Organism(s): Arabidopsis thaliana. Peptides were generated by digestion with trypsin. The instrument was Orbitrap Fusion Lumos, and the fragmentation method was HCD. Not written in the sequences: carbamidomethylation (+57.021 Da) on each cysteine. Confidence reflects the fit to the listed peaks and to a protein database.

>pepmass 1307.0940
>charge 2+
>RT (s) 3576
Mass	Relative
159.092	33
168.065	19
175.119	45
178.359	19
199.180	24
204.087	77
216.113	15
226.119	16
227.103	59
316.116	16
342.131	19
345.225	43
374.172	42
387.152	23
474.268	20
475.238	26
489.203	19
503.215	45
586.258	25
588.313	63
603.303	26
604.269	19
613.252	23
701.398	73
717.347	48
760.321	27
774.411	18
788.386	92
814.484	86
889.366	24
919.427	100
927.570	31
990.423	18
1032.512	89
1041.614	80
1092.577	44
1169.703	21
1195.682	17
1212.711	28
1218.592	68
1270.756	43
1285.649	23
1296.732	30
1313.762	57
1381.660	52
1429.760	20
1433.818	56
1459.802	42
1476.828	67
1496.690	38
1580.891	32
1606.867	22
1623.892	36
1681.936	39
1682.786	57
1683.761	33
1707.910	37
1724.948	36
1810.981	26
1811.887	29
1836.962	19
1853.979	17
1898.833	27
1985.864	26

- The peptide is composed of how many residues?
  Residue count: 22.

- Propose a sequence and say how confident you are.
  LIGWGTSSEGEDYWLMANQWNR, 99%

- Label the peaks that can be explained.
  175.119 (y_1) | 475.238 (y_3) | 603.303 (y_4) | 717.347 (y_5) | 788.386 (y_6) | 919.427 (y_7) | 1032.512 (y_8) | 1218.592 (y_9) | 1381.660 (y_10) | 1496.690 (y_11) | 1898.833 (y_15) | 1985.864 (y_16) | 199.180 (a_2) | 316.116 (int. EGE) | 159.092 (W immonium)

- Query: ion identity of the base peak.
  The peak at m/z 919.427 is y_7: the last 7 residues (MANQWNR), charge 1+.